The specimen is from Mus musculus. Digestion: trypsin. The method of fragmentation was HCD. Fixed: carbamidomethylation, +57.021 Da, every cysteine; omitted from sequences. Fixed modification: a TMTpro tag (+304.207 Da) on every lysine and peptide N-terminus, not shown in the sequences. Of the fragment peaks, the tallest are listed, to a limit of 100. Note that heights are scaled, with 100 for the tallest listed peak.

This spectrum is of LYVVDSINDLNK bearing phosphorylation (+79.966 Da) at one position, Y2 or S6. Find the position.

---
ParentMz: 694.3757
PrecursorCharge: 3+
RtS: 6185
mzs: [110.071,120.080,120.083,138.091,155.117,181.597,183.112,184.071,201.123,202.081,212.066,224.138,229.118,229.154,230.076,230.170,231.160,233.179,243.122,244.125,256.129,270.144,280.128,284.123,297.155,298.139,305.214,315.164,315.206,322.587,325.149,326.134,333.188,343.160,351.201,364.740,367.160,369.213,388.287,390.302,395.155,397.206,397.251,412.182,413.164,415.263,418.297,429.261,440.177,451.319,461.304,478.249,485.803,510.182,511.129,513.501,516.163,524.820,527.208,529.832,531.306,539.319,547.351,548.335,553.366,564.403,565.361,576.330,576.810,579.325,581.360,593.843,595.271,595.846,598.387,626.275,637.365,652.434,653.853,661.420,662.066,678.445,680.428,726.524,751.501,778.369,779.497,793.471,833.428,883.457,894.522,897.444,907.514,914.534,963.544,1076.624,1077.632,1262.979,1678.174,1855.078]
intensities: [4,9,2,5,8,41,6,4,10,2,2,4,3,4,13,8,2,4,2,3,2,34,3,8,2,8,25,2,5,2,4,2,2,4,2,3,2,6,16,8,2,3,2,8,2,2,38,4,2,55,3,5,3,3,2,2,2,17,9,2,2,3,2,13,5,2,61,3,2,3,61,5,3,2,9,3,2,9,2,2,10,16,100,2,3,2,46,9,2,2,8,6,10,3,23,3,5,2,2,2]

The ions b2 at 581.360, b3 at 680.428 and b4 at 779.497 fit S6 and not Y2. The position is S6, as in LYVVDS(ph)INDLNK.

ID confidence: very high, 99%
Fragment ions: y1 +K 451.32; y2 +N 565.36; y3 +L 678.45; y4 +D 793.47; y5 +N 907.51; b1 +L 418.30; b2 +Y 581.36; b3 +V 680.43; b4 +V 779.50; b5 +D 894.52; y2-18 547.35; y2-17 548.34; y3-17 661.42; b6-98 963.54; b7-98 1076.62; a1 390.30; a2 553.37; a3 652.43; a4 751.50; internal-DL-28 201.12; internal-ND-28 202.08; internal-DL 229.12; internal-ND 230.08; internal-IND 343.16; cleaved tag 305.21